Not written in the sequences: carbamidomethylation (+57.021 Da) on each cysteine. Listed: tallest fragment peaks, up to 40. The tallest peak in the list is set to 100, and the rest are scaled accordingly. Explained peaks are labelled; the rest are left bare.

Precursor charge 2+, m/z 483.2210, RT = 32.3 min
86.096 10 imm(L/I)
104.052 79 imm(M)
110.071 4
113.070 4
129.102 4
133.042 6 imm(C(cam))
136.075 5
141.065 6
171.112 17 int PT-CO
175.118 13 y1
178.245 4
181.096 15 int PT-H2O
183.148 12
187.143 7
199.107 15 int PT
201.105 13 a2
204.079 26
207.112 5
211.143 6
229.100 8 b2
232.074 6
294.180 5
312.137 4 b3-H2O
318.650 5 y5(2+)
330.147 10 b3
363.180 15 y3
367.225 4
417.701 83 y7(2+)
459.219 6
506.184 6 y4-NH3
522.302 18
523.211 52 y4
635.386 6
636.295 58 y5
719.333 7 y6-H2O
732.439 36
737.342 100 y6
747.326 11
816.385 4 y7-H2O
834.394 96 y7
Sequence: MPTLCGMR (confident)
Mods: only the fixed ones | Calculated mass: 964.4293 Da | Intensity explained: 78% | Backbone bonds with an ion: 6 of 7 | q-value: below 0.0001 | Observed mass: 964.427 Da

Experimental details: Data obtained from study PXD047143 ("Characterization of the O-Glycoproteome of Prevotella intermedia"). The sample is from Prevotella intermedia ATCC 25611 = DSM 20706. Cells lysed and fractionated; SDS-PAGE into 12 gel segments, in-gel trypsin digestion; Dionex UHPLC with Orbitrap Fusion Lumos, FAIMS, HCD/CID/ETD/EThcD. Sample details: strain: ATCC 25611. Cleaved with trypsin. Acquired on Orbitrap Fusion Lumos.